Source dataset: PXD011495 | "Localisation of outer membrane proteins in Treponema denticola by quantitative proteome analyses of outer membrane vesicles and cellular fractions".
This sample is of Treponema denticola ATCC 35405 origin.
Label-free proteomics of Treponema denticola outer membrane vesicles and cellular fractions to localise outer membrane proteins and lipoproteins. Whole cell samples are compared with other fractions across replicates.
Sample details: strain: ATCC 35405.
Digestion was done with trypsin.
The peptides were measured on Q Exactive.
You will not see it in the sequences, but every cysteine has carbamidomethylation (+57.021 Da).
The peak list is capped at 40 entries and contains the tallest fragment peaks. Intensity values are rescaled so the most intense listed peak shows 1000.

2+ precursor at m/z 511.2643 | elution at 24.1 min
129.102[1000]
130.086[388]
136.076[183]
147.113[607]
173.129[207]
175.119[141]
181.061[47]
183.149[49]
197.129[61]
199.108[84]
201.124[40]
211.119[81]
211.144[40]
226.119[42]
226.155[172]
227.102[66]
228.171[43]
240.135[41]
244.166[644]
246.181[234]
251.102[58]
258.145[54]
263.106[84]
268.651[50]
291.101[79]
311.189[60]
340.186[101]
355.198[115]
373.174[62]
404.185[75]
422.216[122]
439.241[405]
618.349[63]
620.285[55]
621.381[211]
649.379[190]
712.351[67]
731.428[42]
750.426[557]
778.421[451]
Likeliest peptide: M(+15.99)E(+14.02)IKEDVK, probable, 90%
Mass error: -2.1 ppm; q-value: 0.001; From protein: Glycine cleavage system H protein (gcvH, Q73M83); Species: Treponema denticola; Measured neutral mass: 1020.514 Da; Order taken from the database: M1-E2, K4-D6
Fragment matches:
m/z 129.102: y1-H2O
m/z 130.086: y1-NH3
m/z 147.113: y1
m/z 227.102: b2-CH4SO
m/z 228.171: y2-H2O
m/z 246.181: y2
m/z 263.106: a2
m/z 291.101: b2
m/z 340.186: b3-CH4SO
m/z 373.174: int. KED
m/z 404.185: b3
m/z 618.349: y5
m/z 712.351: b6-CH4SO
m/z 731.428: y6